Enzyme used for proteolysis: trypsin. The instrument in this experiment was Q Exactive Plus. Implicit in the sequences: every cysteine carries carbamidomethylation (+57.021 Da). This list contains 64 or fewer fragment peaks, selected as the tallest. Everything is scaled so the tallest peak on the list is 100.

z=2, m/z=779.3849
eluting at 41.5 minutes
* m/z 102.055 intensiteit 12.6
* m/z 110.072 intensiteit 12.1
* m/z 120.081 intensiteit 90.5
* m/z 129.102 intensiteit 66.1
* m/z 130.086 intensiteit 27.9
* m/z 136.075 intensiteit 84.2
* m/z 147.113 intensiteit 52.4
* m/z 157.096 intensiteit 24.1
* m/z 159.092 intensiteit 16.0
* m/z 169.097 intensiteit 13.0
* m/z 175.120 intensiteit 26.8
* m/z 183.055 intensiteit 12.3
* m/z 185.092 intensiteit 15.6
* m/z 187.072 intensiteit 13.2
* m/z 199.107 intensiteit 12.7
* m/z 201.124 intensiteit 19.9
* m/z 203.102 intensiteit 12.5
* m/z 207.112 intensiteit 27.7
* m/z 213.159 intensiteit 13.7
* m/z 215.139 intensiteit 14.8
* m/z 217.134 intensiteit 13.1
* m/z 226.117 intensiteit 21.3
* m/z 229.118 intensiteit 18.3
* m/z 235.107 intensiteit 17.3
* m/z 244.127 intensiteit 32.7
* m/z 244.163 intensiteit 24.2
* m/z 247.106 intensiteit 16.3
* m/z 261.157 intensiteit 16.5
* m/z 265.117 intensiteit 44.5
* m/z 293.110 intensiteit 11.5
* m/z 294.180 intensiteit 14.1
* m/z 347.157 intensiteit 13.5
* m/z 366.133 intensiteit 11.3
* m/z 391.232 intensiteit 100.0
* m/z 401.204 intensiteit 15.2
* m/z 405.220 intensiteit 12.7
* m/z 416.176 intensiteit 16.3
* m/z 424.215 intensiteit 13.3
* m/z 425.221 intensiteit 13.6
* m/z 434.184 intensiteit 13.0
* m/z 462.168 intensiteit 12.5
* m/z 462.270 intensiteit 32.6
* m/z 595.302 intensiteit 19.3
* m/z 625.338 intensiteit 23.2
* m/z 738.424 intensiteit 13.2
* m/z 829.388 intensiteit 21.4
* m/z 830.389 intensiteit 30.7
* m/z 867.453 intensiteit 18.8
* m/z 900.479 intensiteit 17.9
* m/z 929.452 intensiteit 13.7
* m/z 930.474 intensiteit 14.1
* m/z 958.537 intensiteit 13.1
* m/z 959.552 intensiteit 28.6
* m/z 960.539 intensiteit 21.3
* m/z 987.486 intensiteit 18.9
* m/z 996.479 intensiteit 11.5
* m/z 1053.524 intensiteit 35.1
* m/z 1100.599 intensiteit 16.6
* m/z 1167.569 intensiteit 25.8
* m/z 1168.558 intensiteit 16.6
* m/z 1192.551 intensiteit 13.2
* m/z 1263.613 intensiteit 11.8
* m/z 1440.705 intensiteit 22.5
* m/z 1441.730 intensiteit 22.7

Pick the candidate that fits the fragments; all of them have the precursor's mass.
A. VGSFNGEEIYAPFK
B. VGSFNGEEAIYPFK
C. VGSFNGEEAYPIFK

Option A: VGSFNGEEIYAPFK. Matching b and y ions: 11 for A, 9 for B and 8 for C.

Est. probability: 99%
Annotated peaks: 391.232 y3 | 120.081 imm. F | 136.075 imm. Y | 129.102 a2 | 147.113 y1 | 1053.524 y9 | 244.127 b3 | 462.270 y4 | 130.086 y1-NH3 | 207.112 internal-SF-CO | 1167.569 y10 | 157.096 b2 | 625.338 y5 | 1440.705 y13-H2O | 226.117 b3-H2O | 867.453 y7 | 235.107 internal-SF | 294.180 y2 | 425.221 y7-H2O++ | 738.424 y6 | 187.072 internal-GE | 169.097 internal-AP | 102.055 imm. E